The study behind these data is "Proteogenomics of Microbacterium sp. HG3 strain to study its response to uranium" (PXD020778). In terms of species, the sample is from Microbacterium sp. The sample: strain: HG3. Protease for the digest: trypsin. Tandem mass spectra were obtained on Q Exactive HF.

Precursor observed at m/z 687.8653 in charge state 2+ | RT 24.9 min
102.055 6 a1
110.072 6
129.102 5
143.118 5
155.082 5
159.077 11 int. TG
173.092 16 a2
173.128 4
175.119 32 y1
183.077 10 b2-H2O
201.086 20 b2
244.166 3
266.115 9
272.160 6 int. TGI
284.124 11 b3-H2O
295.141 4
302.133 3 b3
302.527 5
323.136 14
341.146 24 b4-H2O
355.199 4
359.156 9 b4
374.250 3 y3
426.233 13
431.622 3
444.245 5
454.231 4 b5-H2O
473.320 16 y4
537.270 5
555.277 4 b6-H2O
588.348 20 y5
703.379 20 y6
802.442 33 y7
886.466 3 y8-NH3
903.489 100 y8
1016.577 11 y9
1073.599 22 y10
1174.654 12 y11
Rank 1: EATGITVDDVAKR
P(correct): 99%
Modified residues: none
Theoretical neutral mass: 1373.7151 Da
Precursor error: +0.7 ppm
Explained intensity: 82%
Backbone bonds with an ion: 10 of 12
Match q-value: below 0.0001
Protein: Glycine dehydrogenase (decarboxylating) (gcvP, A0AAJ5SK22)
Protein positions: 849-861
Observed mass: 1373.716 Da